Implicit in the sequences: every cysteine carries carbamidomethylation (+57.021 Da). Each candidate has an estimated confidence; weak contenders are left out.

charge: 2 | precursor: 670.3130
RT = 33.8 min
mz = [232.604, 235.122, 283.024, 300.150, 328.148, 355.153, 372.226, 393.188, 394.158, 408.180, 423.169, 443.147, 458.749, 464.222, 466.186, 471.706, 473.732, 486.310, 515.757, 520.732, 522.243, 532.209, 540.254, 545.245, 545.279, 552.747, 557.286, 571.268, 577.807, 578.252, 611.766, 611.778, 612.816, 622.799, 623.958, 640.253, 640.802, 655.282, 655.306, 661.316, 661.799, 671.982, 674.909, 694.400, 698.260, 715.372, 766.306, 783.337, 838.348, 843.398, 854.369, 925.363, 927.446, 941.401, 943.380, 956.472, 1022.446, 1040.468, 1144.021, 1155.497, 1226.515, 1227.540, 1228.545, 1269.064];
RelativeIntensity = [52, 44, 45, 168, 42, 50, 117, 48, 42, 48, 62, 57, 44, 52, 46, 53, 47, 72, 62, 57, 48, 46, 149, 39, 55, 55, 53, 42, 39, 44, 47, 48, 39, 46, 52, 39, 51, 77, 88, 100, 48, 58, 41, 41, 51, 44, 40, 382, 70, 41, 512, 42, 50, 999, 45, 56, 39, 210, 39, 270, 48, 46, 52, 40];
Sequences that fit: {"LADVSAQDFSMR": "very high"}
Modified residues: none
Formula: C56H90N16O20S
Calculated mass: 1338.6238 Da
Precursor mass error: -9.2 ppm
Intensity explained: 55%
Bond coverage: 8 of 11
Neutral mass: 1338.611 Da
Order not fixed by the main ion series: L1-A2, S10-R12
Annotation: [(941.401, "y8"), (854.369, "y7"), (783.337, "y6"), (1155.497, "y10"), (1040.468, "y9"), (300.150, "b3"), (540.254, "y4"), (655.282, "y5"), (520.732, "y9²⁺"), (557.286, "b6"), (661.799, "prec-NH3²⁺"), (522.243, "y4-H2O"), (393.188, "y3"), (578.252, "y10²⁺"), (766.306, "y6-NH3")]

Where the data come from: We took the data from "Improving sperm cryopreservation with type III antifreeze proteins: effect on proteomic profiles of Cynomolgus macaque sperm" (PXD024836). Sample conditions: organism: Macaca fascicularis; material: sperm. Enzyme used for proteolysis: trypsin. The measurements were made on timsTOF Pro.